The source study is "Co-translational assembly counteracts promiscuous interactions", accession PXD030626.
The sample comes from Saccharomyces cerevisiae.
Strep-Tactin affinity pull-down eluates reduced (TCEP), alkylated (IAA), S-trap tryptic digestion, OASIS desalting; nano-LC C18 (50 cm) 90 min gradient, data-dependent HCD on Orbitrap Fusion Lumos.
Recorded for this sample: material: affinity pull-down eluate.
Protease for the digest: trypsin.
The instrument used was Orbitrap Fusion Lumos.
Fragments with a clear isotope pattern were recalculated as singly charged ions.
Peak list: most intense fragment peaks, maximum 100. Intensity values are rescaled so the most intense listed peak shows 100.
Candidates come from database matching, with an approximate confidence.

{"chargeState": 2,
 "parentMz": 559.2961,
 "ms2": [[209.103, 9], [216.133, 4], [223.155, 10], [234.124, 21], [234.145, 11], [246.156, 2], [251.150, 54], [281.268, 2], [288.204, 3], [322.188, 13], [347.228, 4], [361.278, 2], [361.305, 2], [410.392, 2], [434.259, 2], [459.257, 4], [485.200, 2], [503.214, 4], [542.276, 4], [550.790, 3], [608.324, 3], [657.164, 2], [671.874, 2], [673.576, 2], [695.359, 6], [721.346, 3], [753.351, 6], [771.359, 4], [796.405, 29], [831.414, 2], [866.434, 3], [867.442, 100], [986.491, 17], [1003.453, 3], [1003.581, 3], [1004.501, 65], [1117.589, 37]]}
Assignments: 209.103 internal HA, 216.133 y2-H2O, 223.155 a2, 234.145 y2, 251.150 b2, 322.188 b3, 347.228 y3, 434.259 y4, 608.324 y6, 695.359 y7, 753.351 b8-H2O, 771.359 b8, 796.405 y8, 866.434 b9-H2O, 867.442 y9, 986.491 y10-H2O, 1004.501 y10, 1117.589 precursor
Leading candidate: IHATSSSSISK (prob. 99%)
PTMs: none
Elemental formula: C46H80N14O18
Theoretical neutral mass: 1116.5775 Da
Error: +0.1 ppm
Cleavages seen: 8 of 10
From protein: Coatomer subunit beta (SEC26, P41810)
Species: Saccharomyces cerevisiae
Termini: one end was not made by the enzyme
Stretches of unproven order: S10-K11